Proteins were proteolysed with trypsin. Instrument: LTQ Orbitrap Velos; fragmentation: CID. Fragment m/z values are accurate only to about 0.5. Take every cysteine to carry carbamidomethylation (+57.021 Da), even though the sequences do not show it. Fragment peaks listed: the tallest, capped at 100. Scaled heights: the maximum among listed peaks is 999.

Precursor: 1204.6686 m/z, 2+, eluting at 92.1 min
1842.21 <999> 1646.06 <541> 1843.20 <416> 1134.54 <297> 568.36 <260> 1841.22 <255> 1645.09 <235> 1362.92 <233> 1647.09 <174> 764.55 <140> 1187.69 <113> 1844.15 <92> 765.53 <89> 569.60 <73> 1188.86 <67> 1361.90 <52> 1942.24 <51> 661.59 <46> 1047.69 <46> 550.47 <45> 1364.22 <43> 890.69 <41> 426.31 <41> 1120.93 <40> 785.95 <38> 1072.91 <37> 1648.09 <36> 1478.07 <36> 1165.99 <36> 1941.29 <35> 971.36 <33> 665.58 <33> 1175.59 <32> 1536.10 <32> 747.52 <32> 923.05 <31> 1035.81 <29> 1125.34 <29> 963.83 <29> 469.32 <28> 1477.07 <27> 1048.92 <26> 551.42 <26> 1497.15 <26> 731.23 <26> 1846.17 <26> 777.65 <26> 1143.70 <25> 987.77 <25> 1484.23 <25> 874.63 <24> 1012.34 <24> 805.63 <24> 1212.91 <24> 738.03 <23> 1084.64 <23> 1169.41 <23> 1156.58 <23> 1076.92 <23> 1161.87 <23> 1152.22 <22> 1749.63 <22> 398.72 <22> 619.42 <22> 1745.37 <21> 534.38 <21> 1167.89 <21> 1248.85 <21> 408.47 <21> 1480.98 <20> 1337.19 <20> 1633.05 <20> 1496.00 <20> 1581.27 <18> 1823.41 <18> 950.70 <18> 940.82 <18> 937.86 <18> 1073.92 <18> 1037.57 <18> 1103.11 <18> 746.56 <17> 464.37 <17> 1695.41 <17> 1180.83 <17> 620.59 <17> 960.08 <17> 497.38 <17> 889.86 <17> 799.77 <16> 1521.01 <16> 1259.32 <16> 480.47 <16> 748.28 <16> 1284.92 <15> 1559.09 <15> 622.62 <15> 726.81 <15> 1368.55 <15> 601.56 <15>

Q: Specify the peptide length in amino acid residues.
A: 23 residues in total.

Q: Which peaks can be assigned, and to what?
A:
* 661.59 = y6
* 1361.90 = y12
* 1477.07 = y13
* 1645.09 = y15
* 1841.22 = y17
* 1169.41 = y22++
* 469.32 = b5
* 568.36 = b6
* 665.58 = b7
* 764.55 = b8
* 1047.69 = b11
* 1633.05 = b16
* 550.47 = b6-H2O
* 747.52 = b8-NH3
* 765.53 = b8 M+1

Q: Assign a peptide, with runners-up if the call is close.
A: {"AAPTQVPVPADPVYLLDQTATIK": 0.99}

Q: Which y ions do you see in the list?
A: y6, y12, y13, y15, y17 and y22.

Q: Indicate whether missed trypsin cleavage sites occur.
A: Zero missed sites.

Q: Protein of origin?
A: Lipoprotein (MXAN_7039, Q1CWS1), residues 528 to 550.